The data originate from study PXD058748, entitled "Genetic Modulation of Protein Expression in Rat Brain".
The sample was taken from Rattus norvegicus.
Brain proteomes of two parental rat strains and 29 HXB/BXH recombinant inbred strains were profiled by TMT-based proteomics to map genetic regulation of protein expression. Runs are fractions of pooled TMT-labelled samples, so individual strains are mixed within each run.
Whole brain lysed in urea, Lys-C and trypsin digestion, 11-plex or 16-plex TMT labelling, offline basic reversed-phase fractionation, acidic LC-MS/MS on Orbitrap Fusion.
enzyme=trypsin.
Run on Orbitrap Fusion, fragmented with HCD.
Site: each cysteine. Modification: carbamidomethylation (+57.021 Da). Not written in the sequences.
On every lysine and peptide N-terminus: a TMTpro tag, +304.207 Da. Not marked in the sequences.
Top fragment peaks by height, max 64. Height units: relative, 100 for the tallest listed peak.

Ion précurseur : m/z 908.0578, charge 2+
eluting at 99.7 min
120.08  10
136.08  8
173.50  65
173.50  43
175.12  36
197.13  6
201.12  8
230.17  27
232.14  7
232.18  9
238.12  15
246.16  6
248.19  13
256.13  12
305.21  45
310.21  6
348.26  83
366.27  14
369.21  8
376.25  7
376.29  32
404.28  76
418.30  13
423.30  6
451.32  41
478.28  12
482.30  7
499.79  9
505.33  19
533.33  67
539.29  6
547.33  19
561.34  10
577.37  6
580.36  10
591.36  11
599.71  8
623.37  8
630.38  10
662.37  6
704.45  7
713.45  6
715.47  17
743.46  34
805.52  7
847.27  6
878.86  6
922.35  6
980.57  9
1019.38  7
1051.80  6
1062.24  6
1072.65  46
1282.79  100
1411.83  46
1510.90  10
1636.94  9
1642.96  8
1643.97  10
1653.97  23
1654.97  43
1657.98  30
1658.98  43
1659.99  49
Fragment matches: {"120.08": "immonium F", "175.12": "y1", "232.14": "y2", "238.12": "PAS-H2O internal", "256.13": "PAS internal", "305.21": "tag ion", "369.21": "LPAS internal", "376.29": "a1", "404.28": "b1", "478.28": "y4", "482.30": "PASII internal", "505.33": "a2", "533.33": "b2", "591.36": "y5", "630.38": "b3", "704.45": "y6", "715.47": "a4", "743.46": "b4", "980.57": "b7-H2O", "1072.65": "y10", "1282.79": "y12", "1411.83": "y13"}
Peptide call: VEPLPASIILFVGR
How sure: 0.99
Formula: C80[13C]7H144N18[15N]2O21; Calculated monoisotopic mass: 1814.0990 Da; Intensity explained: 47%; Protein match: Sodium-dependent lysophosphatidylcholine symporter 1 (Mfsd2a, F7F9H0); Protein positions: 76-89; Protein's organism: Rattus norvegicus; Order not shown by the fragments: P5-I8, F11-V12